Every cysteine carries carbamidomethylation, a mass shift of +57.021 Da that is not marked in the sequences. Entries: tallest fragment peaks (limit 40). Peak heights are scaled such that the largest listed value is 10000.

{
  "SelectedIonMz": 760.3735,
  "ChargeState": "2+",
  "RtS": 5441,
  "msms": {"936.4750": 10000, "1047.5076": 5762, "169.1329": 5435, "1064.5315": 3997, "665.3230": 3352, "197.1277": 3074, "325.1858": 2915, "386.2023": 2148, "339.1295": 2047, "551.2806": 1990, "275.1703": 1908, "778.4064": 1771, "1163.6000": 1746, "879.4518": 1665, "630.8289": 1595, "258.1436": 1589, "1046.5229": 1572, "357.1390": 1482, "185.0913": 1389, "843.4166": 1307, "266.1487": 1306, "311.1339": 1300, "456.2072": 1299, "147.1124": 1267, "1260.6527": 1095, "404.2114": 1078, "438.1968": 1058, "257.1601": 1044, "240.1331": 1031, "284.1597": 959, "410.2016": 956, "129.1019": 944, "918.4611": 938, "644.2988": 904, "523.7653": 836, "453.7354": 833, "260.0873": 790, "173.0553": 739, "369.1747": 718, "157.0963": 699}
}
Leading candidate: GDSPVQGTINFEQK
Probability correct: 0.99
Molecular formula: C65H102N18O24
Calculated mass: 1518.7314 Da
Mass error: +0.7 ppm
Matched intensity: 91%
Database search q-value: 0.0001
Protein: Superoxide dismutase [Cu-Zn] (SOD1, Q8HXQ0)
Protein's organism: Macaca mulatta
Neutral mass: 1518.732 Da
Assignments:
* 147.1124 = y1
* 275.1703 = y2
* 404.2114 = y3
* 551.2806 = y4
* 665.3230 = y5
* 778.4064 = y6
* 879.4518 = y7
* 936.4750 = y8
* 1064.5315 = y9
* 1163.6000 = y10
* 1260.6527 = y11
* 630.8289 = y11^2
* 173.0553 = b2
* 260.0873 = b3
* 357.1390 = b4
* 456.2072 = b5
* 129.1019 = y1-18
* 257.1601 = y2-18
* 258.1436 = y2-17
* 386.2023 = y3-18
* 918.4611 = y8-18
* 1046.5229 = y9-18
* 1047.5076 = y9-17
* 523.7653 = y9-18^2
* 339.1295 = b4-18
* 438.1968 = b5-18
* 157.0963 = internal SP-28
* 169.1329 = internal PV-28
* 185.0913 = internal SP
* 197.1277 = internal PV
* 266.1487 = internal SPV-18
* 284.1597 = internal SPV
* 325.1858 = internal PVQ

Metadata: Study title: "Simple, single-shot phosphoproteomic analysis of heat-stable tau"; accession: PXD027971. The study's record names Macaca mulatta and Rattus norvegicus. Digestion: trypsin. Tandem mass spectra were obtained on Q Exactive.